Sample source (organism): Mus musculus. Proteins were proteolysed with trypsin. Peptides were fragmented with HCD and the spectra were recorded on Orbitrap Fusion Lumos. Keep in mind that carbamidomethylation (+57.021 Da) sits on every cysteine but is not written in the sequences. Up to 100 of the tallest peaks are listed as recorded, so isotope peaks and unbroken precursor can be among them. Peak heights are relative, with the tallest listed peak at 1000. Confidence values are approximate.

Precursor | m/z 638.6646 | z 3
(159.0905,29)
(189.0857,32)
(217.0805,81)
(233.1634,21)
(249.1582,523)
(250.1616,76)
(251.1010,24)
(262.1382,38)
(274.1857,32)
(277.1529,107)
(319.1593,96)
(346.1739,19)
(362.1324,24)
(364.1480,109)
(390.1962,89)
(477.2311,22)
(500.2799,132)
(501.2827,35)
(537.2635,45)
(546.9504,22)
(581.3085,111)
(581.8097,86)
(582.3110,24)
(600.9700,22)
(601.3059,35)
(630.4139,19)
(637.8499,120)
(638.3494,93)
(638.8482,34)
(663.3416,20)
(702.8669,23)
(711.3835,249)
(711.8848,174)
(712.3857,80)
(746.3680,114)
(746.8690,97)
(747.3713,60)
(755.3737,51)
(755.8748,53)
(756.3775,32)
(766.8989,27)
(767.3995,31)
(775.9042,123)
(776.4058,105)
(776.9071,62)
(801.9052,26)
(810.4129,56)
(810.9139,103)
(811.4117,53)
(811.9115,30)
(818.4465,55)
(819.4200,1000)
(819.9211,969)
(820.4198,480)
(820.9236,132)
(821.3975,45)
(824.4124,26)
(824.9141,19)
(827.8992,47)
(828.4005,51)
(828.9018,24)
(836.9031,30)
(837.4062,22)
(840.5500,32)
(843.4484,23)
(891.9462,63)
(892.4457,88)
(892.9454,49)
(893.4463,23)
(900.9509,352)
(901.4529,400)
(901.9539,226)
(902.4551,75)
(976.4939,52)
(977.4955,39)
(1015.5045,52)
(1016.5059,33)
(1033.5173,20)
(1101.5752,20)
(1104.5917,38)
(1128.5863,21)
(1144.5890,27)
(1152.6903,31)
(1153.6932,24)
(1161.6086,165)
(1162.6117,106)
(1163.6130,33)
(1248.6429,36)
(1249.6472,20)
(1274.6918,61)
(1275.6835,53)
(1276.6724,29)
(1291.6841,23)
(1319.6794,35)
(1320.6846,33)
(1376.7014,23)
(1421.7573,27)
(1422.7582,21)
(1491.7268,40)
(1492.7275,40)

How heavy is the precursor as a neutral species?
Using (m/z − 1.00728) × 3, the mass is 1912.972 Da.

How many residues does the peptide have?
Number of residues: 16.

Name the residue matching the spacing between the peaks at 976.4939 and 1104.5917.
Gap of 128.0978 observed, consistent with residue mass 128.0950 for lysine (K).

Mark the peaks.
159.09	imm W
189.09	SE-CO internal
217.08	SE internal
249.16	a2
250.16	a2 M+1
251.10	YS internal
262.14	y2
277.15	b2
319.16	y3
346.17	b3-H2O
364.15	SEF internal
390.20	y4
477.23	SEFL internal
537.26	y5
581.31	y10 2+
581.81	y10 2+ M+1
582.31	y10 2+ M+2
600.97	y15 3+
601.31	y15 3+ M+1
702.87	y12-NH3 2+
711.38	y12 2+
711.88	y12 2+ M+1
712.39	y12 2+ M+2
766.90	y13-H2O 2+
767.40	y13-H2O 2+ M+1
775.90	y13 2+
776.41	y13 2+ M+1
776.91	y13 2+ M+2
810.91	y14-NH3 2+
811.41	y14-NH3 2+ M+1
811.91	y14-NH3 2+ M+2
819.42	y14 2+
819.92	y14 2+ M+1
820.42	y14 2+ M+2
820.92	y14 2+ M+3
891.95	y15-H2O 2+
892.45	y15-NH3 2+
892.95	y15-NH3 2+ M+1
893.45	y15-NH3 2+ M+2
900.95	y15 2+
901.45	y15 2+ M+1
901.95	y15 2+ M+2
902.46	y15 2+ M+3
976.49	y8
977.50	y8 M+1
1104.59	y9
1144.59	y10-NH3
1161.61	y10
1162.61	y10 M+1
1163.61	y10 M+2
1274.69	y11
1421.76	y12
1422.76	y12 M+1

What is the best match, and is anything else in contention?
LYSEFLGKRPWFAGDK, probability 0.99